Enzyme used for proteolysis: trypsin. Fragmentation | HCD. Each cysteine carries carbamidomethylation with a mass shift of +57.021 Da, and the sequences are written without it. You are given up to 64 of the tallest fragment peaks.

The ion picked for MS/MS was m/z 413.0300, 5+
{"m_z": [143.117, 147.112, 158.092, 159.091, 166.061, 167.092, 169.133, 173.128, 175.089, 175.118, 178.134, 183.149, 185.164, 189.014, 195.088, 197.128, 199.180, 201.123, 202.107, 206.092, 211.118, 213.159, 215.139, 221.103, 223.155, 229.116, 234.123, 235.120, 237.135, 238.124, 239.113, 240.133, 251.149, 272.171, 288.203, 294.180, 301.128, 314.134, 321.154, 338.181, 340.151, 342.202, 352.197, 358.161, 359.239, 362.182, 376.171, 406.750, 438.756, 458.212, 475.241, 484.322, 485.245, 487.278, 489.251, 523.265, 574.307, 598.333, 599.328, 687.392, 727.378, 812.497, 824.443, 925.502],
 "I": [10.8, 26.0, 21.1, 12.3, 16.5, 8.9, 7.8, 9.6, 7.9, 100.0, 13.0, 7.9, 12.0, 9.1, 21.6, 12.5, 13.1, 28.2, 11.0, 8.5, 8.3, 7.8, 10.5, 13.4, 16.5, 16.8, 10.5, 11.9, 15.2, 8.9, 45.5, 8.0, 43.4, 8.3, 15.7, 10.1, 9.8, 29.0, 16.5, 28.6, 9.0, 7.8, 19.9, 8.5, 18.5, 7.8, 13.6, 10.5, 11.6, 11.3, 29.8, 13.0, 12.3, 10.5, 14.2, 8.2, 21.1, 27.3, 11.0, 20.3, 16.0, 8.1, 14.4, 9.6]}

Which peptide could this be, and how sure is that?
LHTHLIGNIHTHLVHYR (almost certain, 99%)

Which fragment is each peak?
175.118 is y1, 338.181 is y2, 475.241 is y3, 238.124 is y3^2, 574.307 is y4, 687.392 is y5, 824.443 is y6, 925.502 is y7, 251.149 is b2, 352.197 is b3, 489.251 is b4, 158.092 is y1-17, 321.154 is y2-17, 458.212 is y3-17, 523.265 is y8-17^2, 223.155 is a2, 358.161 is int HTH-18, 376.171 is int HTH, 487.278 is int HLVH

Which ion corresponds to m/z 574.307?
The peak at m/z 574.307 is y4: the last 4 residues (VHYR), charge 1+.

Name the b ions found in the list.
b2, b3 and b4.

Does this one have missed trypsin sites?
There are none.